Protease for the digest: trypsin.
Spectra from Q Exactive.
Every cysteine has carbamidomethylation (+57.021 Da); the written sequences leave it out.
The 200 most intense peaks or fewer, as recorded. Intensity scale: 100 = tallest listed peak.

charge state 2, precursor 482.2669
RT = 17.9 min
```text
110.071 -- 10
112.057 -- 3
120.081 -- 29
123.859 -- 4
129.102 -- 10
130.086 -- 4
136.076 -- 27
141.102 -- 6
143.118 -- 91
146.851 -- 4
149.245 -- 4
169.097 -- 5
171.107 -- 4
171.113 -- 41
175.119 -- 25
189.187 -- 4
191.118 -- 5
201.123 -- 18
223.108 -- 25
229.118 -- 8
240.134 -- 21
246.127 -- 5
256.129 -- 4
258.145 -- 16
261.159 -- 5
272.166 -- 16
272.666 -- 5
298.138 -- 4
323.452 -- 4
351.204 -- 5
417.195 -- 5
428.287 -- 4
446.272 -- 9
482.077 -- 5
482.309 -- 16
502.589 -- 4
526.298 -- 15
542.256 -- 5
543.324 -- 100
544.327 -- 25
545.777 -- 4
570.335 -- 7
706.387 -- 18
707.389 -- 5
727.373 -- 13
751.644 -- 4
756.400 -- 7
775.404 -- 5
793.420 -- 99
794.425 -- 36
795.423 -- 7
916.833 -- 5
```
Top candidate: AVSYPASIR
Posterior probability: 0.99
PTMs: none
Chemical formula: C43H70N12O13
Intensity explained: 73%
Bond coverage: 5 of 8
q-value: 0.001
Observed mass: 962.519 Da
Residues whose order the peaks leave open: A1-V2, A6-I8
Identified fragments: {"175.119": "y1 +R", "446.272": "y4 +ASI", "543.324": "y5 +P", "272.166": "y5++", "706.387": "y6 +Y", "793.420": "y7 +S", "171.113": "b2 +AV", "258.145": "b3 +S", "526.298": "y5-NH3", "775.404": "y7-H2O", "240.134": "b3-H2O", "143.118": "a2", "141.102": "int(PA-CO)", "169.097": "int(PA)", "201.123": "int(SI)", "256.129": "int(PAS)", "136.076": "Y immonium", "272.666": "y5++ 13C", "544.327": "y5 13C", "707.389": "y6 13C", "794.425": "y7 13C", "795.423": "y7 13C2"}